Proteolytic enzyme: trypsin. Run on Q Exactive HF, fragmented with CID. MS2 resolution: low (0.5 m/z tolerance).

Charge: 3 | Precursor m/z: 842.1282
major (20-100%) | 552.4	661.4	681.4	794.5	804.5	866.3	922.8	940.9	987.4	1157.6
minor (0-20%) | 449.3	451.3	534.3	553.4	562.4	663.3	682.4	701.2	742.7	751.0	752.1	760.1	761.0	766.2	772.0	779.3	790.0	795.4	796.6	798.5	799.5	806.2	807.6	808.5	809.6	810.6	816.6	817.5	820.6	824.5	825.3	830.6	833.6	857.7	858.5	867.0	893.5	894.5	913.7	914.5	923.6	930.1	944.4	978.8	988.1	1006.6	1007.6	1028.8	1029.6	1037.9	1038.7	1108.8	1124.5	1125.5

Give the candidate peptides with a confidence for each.
NPPNQSSNERPPSLLVIETK[TMTpro]
Assignment confidence: 99%

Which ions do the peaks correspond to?
- 451.3: y1
- 552.4: y2
- 553.4: y2+i
- 663.3: y3-H2O
- 681.4: y3
- 682.4: y3+i
- 701.2: y10²⁺
- 760.1: b14²⁺
- 772.0: y18³⁺
- 794.5: y4
- 795.4: y4+i
- 804.5: y19³⁺
- 807.6: b15-H2O²⁺
- 816.6: b15²⁺
- 866.3: b16²⁺
- 893.5: y5
- 894.5: y5+i
- 922.8: b17²⁺
- 987.4: b18²⁺ or y15²⁺
- 1006.6: y6
- 1037.9: b19²⁺
- 1108.8: y17²⁺
- 1124.5: b10

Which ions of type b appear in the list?
b10, b14, b15, b16, b17 and b19.

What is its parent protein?
U2 snRNP-associated SURP motif-containing protein (U2SURP, O15042), residues 169 to 188.

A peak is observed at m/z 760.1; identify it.
m/z 760.1 is labelled b14²⁺, which refers to the first 14 residues (NPPNQSSNERPPSL), charge 2+.

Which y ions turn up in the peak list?
y1, y2, y3, y4, y5, y6, y10, y17, y18 and y19.